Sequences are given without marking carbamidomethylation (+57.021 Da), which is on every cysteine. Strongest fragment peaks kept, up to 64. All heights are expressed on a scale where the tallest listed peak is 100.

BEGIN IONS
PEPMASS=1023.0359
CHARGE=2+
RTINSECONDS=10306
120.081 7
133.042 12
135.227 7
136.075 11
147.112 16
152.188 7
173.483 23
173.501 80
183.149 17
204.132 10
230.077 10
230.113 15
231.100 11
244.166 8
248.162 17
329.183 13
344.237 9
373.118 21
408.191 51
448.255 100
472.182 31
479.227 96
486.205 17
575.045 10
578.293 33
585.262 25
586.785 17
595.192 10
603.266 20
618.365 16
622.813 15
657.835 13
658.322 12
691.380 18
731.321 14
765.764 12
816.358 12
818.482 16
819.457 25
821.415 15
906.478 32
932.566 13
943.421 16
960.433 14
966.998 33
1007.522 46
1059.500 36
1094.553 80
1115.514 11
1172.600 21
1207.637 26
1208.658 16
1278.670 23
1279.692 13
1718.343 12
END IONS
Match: IPCDVTEAEVISLGLPFGK
How sure: 0.90
Other candidates: none
PTMs: only the fixed ones
Chemical formula: C92H149N21O29S
Calculated monoisotopic mass: 2044.0551 Da
Matched intensity: 19%
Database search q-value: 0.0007
Source protein: Polypyrimidine tract-binding protein 3 (Ptbp3, Q8BHD7)
Taxon: Mus musculus
Precursor neutral mass: 2044.057 Da
Labelled peaks: 120.081 [imm. F]; 133.042 [imm. C(cam)]; 147.112 [y1+]; 183.149 [a2+]; 204.132 [y2+]; 448.255 [y4+]; 486.205 [b4+]; 585.262 [b5+]; 618.365 [y6+]; 818.482 [y8+]

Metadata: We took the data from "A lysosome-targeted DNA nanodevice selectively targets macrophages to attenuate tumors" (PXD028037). Taxonomy: Mus musculus. The proteins had been digested by trypsin. Spectra were acquired by HCD fragmentation; the instrument was Orbitrap Fusion Lumos.